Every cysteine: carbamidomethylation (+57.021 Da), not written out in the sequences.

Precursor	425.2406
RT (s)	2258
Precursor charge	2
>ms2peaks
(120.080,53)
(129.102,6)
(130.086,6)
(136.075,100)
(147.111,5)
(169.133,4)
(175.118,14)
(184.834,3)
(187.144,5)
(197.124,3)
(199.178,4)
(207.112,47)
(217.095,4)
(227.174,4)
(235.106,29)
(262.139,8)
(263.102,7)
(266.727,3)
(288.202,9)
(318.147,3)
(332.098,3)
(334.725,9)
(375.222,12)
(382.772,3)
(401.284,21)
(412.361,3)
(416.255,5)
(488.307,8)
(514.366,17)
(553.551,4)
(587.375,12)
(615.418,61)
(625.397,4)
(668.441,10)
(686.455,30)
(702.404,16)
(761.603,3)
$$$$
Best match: FDVILDK
How sure: 99%
PTMs: none | Monoisotopic mass: 848.4644 Da | Precursor mass error: +2.7 ppm | Explained intensity: 30% | Protein: Protein-lysine N-methyltransferase CELE_F29B9.1 (CELE_F29B9.1, Q9GYH9) | Taxon: Caenorhabditis elegans | Observed mass: 848.467 Da | Order taken from the database: none
Assignments: 120.08 (immonium F), 129.10 (y_1-H2O), 130.09 (y_1-NH3), 147.11 (y_1), 235.11 (a_2), 262.14 (y_2), 263.10 (b_2), 375.22 (y_3), 488.31 (y_4), 587.38 (y_5), 702.40 (y_6)

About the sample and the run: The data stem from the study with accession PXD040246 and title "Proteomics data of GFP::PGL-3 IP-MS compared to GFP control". Biological source: Caenorhabditis elegans. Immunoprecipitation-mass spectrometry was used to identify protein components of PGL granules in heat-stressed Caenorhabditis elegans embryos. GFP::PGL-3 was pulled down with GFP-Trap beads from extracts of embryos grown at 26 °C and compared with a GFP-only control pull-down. Proteolysis was carried out with trypsin. Fragmentation was carried out by HCD, with Orbitrap Exploris 480 as the instrument.